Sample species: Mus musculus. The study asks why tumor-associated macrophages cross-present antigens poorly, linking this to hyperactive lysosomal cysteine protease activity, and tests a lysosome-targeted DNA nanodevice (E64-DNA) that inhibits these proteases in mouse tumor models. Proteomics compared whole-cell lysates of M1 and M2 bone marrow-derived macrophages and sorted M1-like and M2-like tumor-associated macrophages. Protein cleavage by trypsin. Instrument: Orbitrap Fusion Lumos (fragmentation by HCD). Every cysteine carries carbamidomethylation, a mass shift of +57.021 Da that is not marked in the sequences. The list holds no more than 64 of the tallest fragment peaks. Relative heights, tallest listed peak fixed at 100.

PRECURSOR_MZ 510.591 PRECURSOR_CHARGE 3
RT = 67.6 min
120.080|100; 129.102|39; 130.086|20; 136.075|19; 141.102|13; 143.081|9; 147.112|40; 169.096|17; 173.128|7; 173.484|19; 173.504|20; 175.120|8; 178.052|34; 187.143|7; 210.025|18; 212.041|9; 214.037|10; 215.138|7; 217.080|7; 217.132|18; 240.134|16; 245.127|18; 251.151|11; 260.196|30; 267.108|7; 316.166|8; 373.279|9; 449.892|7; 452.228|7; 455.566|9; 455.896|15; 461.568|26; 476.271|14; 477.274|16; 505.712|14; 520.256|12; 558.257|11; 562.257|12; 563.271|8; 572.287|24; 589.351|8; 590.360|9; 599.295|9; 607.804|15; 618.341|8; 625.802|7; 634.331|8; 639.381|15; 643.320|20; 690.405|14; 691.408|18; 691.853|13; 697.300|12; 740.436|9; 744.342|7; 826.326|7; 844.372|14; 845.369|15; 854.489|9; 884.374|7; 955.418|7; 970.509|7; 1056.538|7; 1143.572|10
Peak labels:
* 120.080 = Imm-F
* 129.102 = y1-H2O
* 130.086 = y1-NH3
* 141.102 = int. PA-CO
* 143.081 = int. AA
* 147.112 = y1
* 169.096 = int. PA
* 187.143 = y3++
* 217.132 = a2
* 240.134 = int. PAA
* 245.127 = b2
* 251.151 = int. HL
* 260.196 = y2
* 267.108 = int. EH
* 316.166 = b3
* 373.279 = y3
* 461.568 = y13+++
* 520.256 = y9-NH3++
* 563.271 = y10-H2O++
* 572.287 = y10++
* 599.295 = y11-NH3++
* 607.804 = y11++
* 639.381 = y5
* 643.320 = y12++
* 691.853 = y13++
* 740.436 = y6
* 854.489 = y7
* 1056.538 = y9
* 1143.572 = y10
Sequence: FPAASSDNTEHLIK
How sure: very strong
Bond coverage: 11 of 13 | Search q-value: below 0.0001 | Organism: Mus musculus